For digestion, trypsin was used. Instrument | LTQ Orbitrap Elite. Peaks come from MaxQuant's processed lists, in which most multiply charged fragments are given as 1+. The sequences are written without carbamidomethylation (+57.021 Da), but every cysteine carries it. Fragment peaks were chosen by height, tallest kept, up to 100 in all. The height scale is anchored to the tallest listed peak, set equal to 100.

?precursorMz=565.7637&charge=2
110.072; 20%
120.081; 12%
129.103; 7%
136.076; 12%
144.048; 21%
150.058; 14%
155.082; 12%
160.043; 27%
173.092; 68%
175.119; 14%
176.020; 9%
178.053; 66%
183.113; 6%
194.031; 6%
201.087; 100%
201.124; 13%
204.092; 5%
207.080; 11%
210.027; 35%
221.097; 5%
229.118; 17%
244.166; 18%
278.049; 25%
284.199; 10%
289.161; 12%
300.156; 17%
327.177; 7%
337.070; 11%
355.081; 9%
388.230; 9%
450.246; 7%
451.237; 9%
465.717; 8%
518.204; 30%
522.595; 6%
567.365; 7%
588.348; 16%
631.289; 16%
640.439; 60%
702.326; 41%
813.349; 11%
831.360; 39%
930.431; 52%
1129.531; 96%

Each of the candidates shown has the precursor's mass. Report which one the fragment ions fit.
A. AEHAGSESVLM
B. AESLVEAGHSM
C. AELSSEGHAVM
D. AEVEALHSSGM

Pick D, AEVEALHSSGM.

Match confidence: 99%
Labelled peaks: immonium H at 110.072, y(1) at 150.058, a(2) at 173.092, b(2) at 201.087, int EV-CO at 201.124, y(2) at 207.080, int EV at 229.118, b(3) at 300.156, y(9)++ at 465.717, y(5) at 518.204, y(6) at 631.289, y(7) at 702.326, y(8)-H2O at 813.349, y(8) at 831.360, y(9) at 930.431